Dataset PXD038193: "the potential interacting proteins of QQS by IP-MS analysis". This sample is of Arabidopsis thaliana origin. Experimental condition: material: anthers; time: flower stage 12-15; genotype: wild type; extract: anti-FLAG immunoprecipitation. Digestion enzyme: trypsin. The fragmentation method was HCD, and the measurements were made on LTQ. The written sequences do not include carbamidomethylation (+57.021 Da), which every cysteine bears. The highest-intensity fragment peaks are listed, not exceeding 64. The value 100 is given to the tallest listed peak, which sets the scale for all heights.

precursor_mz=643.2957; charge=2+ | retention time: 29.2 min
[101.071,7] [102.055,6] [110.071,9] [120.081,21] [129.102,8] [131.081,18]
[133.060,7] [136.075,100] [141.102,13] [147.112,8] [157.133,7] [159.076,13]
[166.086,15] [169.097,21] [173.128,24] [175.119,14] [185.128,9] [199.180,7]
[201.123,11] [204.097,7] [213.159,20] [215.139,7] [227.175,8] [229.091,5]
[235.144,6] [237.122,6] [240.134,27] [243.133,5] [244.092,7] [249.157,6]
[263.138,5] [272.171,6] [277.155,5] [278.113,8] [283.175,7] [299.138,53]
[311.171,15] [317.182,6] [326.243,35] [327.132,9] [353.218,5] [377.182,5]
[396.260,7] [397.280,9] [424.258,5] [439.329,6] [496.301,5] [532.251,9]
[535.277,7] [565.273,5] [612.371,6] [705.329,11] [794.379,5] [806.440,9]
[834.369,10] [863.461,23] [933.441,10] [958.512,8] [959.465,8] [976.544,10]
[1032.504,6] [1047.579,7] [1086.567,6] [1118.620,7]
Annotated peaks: immonium Y (136.075); a2 (299.138); immonium F (120.081); y1 (166.086); b2 (327.132); immonium H (110.071); y5 (532.251); y9 (959.465); y2 (237.122); immonium E (102.055); y4-H2O (377.182)
Ranked matches:
* YYNAEIHSAAF [0.50]